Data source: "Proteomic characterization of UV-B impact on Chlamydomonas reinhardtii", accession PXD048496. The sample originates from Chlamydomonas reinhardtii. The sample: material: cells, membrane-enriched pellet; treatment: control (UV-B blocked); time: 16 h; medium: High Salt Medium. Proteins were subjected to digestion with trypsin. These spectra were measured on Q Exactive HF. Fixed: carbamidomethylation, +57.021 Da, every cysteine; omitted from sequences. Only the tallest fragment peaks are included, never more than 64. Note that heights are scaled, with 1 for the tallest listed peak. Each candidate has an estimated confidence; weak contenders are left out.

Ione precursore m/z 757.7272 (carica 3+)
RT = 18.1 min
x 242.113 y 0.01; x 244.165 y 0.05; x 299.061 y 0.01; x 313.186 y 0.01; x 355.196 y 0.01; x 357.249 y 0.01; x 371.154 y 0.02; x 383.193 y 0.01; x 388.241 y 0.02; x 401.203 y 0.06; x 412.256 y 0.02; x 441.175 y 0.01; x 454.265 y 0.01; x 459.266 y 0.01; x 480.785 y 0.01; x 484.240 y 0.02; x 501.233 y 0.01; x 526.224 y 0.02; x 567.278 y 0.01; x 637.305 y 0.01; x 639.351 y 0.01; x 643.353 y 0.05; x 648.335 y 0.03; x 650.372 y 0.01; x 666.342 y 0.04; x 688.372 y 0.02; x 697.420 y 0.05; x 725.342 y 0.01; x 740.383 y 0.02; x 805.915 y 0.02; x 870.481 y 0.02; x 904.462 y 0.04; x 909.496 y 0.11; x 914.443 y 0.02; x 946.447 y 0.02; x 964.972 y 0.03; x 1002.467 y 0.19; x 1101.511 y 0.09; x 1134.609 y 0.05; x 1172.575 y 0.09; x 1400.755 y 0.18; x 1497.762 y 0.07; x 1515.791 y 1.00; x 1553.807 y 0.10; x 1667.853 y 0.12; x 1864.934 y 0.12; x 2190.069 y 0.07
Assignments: y(8) 909.496 | y(10) 1134.609 | y(6) 697.420 | y(2) 244.165 | b(18)++ 964.972 | b(4) 371.154 | b(5) 484.240 | b(3) 242.113 | b(7)++ 355.196
What it could be:
  (+27.99)-GVGELKPGENQPQPDPEKVPK [35%]